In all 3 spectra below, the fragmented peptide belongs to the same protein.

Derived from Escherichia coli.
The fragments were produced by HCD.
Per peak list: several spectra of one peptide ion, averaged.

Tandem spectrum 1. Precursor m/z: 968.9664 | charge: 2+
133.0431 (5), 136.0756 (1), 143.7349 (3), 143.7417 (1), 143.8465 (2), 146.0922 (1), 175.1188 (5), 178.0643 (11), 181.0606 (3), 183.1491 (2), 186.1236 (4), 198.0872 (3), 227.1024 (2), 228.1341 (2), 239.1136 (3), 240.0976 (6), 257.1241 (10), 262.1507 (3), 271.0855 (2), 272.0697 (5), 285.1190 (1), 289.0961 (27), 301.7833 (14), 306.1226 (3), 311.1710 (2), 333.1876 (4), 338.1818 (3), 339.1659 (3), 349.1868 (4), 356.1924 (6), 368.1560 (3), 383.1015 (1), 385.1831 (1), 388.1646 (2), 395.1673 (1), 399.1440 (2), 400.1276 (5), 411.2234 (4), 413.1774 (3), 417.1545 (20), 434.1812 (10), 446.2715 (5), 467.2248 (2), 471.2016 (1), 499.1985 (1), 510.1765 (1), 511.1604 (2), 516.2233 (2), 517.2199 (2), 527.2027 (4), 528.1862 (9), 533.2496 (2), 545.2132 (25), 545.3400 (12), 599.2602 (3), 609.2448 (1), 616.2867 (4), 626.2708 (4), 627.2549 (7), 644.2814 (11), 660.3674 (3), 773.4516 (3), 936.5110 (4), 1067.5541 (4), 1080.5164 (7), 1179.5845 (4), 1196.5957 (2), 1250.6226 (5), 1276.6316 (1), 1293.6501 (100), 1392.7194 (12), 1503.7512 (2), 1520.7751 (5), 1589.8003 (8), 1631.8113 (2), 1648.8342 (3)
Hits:
1. C[Carbamidomethyl]QQQVPEMYLDVLASR (almost certain)
Interpreted peaks: a1 = 133.0431; Imm-Y = 136.0756; y1 = 175.1188; int. PE = 227.1024; int. QV = 228.1341; int. QQ = 257.1241; y2 = 262.1507; b2-H2O = 271.0855; b2-NH3 = 272.0697; b2 = 289.0961; y3 = 333.1876; int. QQV = 356.1924; int. QQQ = 385.1831; b3-H2O = 399.1440; b3-NH3 = 400.1276; b3 = 417.1545; y4 = 446.2715; a4 = 517.2199; b4-H2O = 527.2027; b4-NH3 = 528.1862; b4 = 545.2132; y5 = 545.3400; a5 = 616.2867; b5-H2O = 626.2708; b5-NH3 = 627.2549; b5 = 644.2814; y6 = 660.3674; y7 = 773.4516; y8 = 936.5110; y9 = 1067.5541; y10 = 1196.5957; y11-NH3 = 1276.6316; y11 = 1293.6501; y12 = 1392.7194; y13-NH3 = 1503.7512; y13 = 1520.7751; y14-NH3 = 1631.8113; y14 = 1648.8342

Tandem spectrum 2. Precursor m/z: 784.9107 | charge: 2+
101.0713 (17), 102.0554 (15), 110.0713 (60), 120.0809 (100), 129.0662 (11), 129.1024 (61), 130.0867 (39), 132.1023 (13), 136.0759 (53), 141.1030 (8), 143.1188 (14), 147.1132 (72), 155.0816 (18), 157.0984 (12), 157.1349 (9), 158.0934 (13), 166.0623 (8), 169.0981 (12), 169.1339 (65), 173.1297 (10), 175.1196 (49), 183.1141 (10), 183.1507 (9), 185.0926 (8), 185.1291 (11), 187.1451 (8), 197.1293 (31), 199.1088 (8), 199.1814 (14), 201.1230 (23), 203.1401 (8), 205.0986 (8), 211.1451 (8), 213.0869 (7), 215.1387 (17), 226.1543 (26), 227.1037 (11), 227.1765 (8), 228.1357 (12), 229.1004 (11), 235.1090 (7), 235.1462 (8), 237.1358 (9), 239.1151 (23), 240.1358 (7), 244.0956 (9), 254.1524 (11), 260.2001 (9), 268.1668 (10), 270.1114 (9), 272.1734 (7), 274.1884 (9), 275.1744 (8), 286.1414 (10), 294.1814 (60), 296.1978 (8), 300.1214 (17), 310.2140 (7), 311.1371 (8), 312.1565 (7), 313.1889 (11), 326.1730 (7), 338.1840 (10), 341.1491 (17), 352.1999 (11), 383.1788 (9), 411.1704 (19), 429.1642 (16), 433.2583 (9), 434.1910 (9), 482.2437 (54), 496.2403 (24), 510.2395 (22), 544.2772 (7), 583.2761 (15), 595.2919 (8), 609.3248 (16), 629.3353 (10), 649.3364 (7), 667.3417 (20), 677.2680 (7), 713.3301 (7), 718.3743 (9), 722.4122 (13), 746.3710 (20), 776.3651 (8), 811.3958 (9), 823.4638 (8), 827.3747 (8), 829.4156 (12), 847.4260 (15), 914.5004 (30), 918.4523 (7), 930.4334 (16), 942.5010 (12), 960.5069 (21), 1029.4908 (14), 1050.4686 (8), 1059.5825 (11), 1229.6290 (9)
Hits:
1. C[Pyro-carbamidomethyl]LGPVVHTLLSDFK (almost certain)
Interpreted peaks: Imm-H = 110.0713; Imm-F = 120.0809; y1-H2O = 129.1024; y1-NH3 = 130.0867; y1 = 147.1132; a2 = 229.1004; int. GPV = 254.1524; int. LGP = 268.1668; y2 = 294.1814; int. PVV = 296.1978; int. VHT = 338.1840; int. HTL = 352.1999; a4 = 383.1788; b4 = 411.1704; int. PVVH = 433.2583; a5 = 482.2437; y4 = 496.2403; b5 = 510.2395; b12-H2O^2 = 629.3353; a7 = 718.3743; y6 = 722.4122; b7 = 746.3710; y7 = 823.4638; b8-H2O = 829.4156; b8 = 847.4260; b9-H2O = 942.5010; b9 = 960.5069; y9 = 1059.5825

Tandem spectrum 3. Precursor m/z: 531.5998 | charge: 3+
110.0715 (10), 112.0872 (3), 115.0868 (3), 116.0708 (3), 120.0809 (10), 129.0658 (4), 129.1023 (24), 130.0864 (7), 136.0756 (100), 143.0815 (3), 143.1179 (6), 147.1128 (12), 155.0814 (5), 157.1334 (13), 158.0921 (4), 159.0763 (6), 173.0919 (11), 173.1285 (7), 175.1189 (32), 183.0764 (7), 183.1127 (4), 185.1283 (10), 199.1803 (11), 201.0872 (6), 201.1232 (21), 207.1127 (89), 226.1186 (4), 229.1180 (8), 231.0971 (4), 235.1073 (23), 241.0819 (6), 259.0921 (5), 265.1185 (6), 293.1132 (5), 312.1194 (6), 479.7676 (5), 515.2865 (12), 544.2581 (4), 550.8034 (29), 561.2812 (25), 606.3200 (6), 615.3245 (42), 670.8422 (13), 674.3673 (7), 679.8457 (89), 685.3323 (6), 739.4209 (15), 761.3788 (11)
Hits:
1. AYEEAAQRLPGTMR (almost certain)
Interpreted peaks: Imm-R-NH3 = 112.0872; int. AA-CO = 115.0868; Imm-Y = 136.0756; int. AA = 143.0815; int. PG = 155.0814; y1-NH3 = 158.0921; int. GT = 159.0763; int. EA-CO = 173.0919; y1 = 175.1189; int. EA-H2O = 183.0764; int. EA = 201.0872; a2 = 207.1127; int. EE-CO = 231.0971; b2 = 235.1073; int. EE-H2O = 241.0819; int. EE = 259.0921; int. YE-CO = 265.1185; int. YE = 293.1132; y8^2 = 479.7676; y9^2 = 515.2865; y5-NH3 = 544.2581; y10^2 = 550.8034; y5 = 561.2812; y11-H2O^2 = 606.3200; y11^2 = 615.3245; y12-H2O^2 = 670.8422; y6 = 674.3673; y12^2 = 679.8457; y13^2 = 761.3788

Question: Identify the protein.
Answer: Esterase FrsA (frsA, P04335).

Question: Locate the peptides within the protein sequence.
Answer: AYEEAAQRLPGTMR (156-169), CLGPVVHTLLSDFK (295-308), CQQQVPEMYLDVLASR (309-324).

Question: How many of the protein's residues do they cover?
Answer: covered=44; length=414 residues; coverage=11%